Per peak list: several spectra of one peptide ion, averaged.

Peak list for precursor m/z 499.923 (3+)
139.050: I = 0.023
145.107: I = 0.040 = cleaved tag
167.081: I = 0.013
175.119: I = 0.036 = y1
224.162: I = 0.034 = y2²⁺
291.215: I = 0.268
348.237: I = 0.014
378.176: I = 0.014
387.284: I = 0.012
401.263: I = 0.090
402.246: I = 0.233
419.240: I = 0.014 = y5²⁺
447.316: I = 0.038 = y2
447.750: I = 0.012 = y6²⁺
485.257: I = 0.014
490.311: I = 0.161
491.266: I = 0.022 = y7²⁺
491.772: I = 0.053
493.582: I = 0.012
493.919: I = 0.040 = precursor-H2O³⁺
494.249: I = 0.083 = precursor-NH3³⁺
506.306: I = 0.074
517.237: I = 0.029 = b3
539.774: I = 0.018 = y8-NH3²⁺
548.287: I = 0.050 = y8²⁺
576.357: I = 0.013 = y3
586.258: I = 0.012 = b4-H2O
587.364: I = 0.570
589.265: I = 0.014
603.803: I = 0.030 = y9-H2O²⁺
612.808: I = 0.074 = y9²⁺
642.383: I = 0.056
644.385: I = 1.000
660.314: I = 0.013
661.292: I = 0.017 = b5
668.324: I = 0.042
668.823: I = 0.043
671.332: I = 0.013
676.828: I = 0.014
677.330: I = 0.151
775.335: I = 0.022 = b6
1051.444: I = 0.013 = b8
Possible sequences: {"(+144.10)-EENSGNFEK(+144.10)R": "99%"}
Molecular formula: C57[13C]6H100N18[15N]2O22
Calculated mass: 1496.7463 Da
Intensity explained: 17%
Order taken from the database: none

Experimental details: Biological source: Plasmodium falciparum. Fragmentation type: HCD.